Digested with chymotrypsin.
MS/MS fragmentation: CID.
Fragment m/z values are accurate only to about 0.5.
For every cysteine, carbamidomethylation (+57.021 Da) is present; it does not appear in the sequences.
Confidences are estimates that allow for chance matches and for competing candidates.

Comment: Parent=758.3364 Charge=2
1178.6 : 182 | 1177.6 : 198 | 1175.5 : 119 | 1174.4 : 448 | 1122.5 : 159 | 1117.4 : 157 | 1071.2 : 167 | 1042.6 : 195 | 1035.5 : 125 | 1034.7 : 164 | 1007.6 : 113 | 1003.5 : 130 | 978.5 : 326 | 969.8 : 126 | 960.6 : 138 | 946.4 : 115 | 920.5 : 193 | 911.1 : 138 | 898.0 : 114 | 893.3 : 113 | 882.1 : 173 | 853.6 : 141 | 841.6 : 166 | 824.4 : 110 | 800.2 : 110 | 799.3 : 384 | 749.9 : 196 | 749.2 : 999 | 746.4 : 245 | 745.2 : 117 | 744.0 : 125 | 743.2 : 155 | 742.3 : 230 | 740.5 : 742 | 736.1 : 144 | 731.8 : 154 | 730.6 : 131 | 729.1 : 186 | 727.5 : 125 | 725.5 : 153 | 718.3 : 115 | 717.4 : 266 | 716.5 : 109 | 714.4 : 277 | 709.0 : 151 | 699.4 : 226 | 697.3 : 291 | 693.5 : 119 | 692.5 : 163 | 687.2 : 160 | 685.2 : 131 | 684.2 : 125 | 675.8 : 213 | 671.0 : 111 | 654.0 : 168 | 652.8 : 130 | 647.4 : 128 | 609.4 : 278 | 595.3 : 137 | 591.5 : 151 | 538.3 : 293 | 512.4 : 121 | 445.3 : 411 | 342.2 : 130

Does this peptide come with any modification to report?
The answer is no.

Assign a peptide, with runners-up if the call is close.
GGGGIGGGGFGGFGSGGGGF (99%)

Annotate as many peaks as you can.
{"b5": 342.2, "y7": 538.3, "y8": 685.2, "b10": 717.4, "b10 iso1": 718.3, "y9": 742.3, "prec-H2O(2+)": 749.2, "y10": 799.3, "y10 iso1": 800.2, "y11": 946.4, "b13": 978.5, "y12": 1003.5, "y14": 1117.4, "b15": 1122.5, "y15": 1174.4, "y15 iso1": 1175.5}

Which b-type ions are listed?
b5, b10, b13 and b15.

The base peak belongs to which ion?
The peak at m/z 749.2 comes from prec-H2O(2+), that is, the whole peptide after loss of water.

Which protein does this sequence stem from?
Keratin, type II cytoskeletal 1 (KRT1, P04264), residues 110 to 129.